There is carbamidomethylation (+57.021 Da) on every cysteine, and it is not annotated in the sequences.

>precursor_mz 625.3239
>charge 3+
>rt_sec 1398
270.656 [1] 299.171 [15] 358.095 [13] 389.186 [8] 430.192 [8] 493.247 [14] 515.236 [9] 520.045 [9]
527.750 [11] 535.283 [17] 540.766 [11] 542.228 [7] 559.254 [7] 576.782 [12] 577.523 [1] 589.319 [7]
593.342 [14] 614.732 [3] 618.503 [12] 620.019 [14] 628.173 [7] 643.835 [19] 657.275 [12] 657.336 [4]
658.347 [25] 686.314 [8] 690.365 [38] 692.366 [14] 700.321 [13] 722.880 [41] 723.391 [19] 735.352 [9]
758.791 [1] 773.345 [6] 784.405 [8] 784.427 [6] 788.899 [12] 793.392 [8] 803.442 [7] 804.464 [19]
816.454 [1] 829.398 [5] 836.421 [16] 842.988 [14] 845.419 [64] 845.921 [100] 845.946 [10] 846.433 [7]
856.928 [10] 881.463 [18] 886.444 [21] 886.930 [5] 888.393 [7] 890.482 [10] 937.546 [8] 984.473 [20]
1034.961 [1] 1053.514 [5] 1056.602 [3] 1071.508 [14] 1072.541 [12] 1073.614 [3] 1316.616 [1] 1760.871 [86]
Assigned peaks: 299.171 is b3; 389.186 is MEK internal; 527.750 is b10-NH3++; 542.228 is b5-NH3; 559.254 is b5; 589.319 is y5; 690.365 is y6; 722.880 is y13++; 784.405 is b7; 803.442 is y7; 836.421 is y15-H2O++; 845.419 is y15++; 845.921 is y15++ isotope; 890.482 is y8; 984.473 is b9; 1071.508 is b10; 1072.541 is y10-H2O; 1760.871 is y16
Ranking: {"IANMEKPEASITDVDLK": "very high"}
Modifications: none; Formula: C80H136N20O29S; Theoretical neutral mass: 1872.9503 Da; Matched intensity: 52%; Bond coverage: 10 of 16; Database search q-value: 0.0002

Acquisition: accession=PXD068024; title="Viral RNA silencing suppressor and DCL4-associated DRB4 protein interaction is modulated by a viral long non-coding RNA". This one is from Nicotiana benthamiana. Conditions of this sample: material: leaf; treatment: TurboID-EYFP-p14 (bait); extract: streptavidin enrichment of biotinylated proteins; dose: 200 µM biotin; time: 40 h post-infiltration plus 6 h biotin; method: timsTOF Pro 2, DDA. Proteolytic enzyme: trypsin.